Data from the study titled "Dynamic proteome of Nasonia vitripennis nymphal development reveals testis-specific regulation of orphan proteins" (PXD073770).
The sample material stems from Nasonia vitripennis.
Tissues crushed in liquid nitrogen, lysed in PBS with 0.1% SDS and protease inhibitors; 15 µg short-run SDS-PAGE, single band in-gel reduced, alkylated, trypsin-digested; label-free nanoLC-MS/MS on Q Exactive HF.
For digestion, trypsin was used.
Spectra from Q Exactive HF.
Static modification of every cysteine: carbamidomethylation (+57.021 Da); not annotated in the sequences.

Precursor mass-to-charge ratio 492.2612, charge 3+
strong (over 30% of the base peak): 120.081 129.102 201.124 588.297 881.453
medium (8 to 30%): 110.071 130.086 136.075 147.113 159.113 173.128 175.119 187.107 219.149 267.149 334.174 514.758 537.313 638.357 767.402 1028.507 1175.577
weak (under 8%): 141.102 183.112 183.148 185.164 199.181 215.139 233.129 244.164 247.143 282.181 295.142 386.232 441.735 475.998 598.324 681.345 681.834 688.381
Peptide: ISVFFNETSFKR
Est. probability: 0.99
Modifications: none
Molecular formula: C69H103N17O19
Intensity explained: 72%
Protein match: Tubulin beta chain (100113958, A0A7M7LMH5)
Location: 47-58
Observed mass: 1473.762 Da
Order not shown by the fragments: S9-K11
Fragment annotation:
  175.119 y1
  537.313 y4
  638.357 y5
  767.402 y6
  881.453 y7
  1028.507 y8
  514.758 y8²⁺
  1175.577 y9
  588.297 y9²⁺
  681.345 y11²⁺
  201.124 b2
  183.112 b2-H2O
  282.181 b3-H2O
  173.128 a2
  159.113 int. SV-CO
  187.107 int. SV
  219.149 int. VF-CO
  247.143 int. VF
  267.149 int. FF-CO
  295.142 int. FF
  334.174 int. SVF
  120.081 immonium F